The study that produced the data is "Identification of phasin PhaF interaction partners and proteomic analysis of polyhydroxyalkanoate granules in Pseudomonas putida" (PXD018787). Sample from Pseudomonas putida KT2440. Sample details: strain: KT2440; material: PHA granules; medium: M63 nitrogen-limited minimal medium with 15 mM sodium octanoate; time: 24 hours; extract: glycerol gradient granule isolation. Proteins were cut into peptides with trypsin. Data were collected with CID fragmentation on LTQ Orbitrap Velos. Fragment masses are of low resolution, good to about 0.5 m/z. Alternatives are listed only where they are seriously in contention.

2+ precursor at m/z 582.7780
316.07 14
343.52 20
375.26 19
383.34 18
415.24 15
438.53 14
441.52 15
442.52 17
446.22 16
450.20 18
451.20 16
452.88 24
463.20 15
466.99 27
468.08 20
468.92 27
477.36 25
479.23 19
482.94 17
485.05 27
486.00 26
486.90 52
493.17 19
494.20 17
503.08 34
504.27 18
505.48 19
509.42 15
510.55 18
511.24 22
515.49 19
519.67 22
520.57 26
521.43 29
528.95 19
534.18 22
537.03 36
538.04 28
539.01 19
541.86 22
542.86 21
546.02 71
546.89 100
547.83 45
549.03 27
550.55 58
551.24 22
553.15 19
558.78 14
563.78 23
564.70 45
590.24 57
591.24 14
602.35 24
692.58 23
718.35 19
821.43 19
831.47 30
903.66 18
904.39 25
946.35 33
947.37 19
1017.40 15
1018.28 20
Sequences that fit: {"M[Oxidation]ADLQSQLDK": "99%"}
PTMs: oxidation on M1
Molecular formula: C47H81N13O19S
Explained intensity: 18%
Source protein: Motility protein fimV (fimV, Q88LE1)
Protein positions: 307-316
Neutral mass: 1163.541 Da
Identified fragments: [(590.24, "y5"), (503.08, "y4"), (946.35, "y8"), (831.47, "y7"), (1018.28, "b9"), (375.26, "y3"), (718.35, "y6"), (947.37, "y8+i"), (509.42, "y9^2"), (1017.40, "y9"), (591.24, "y5+i"), (316.07, "b3-H2O")]